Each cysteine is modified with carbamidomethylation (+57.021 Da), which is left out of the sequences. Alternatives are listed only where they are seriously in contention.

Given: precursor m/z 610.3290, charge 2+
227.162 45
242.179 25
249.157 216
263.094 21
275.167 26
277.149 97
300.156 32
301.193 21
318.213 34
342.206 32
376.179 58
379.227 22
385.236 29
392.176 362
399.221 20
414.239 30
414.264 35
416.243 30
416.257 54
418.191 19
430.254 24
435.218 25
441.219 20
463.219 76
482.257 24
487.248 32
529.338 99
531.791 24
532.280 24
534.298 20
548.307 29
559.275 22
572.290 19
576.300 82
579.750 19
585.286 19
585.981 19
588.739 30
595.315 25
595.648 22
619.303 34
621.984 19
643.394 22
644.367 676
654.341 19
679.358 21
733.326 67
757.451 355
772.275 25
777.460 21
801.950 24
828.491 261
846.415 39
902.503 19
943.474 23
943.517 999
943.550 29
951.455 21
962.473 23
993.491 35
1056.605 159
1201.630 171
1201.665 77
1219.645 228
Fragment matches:
a2 249.16
b2 277.15
y6²⁺ 379.23
b3 392.18
y3 416.26
a4 435.22
b4 463.22
y4 529.34
a5 548.31
b5 576.30
y5 644.37
y6 757.45
y7 828.49
y8 943.52
y9 1056.61
Top hit: YLDALDLQLR
Assignment confidence: 99%
Chemical formula: C55H90N14O17
Precursor error: -14.2 ppm
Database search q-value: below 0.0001

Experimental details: The enzyme used for digestion was trypsin.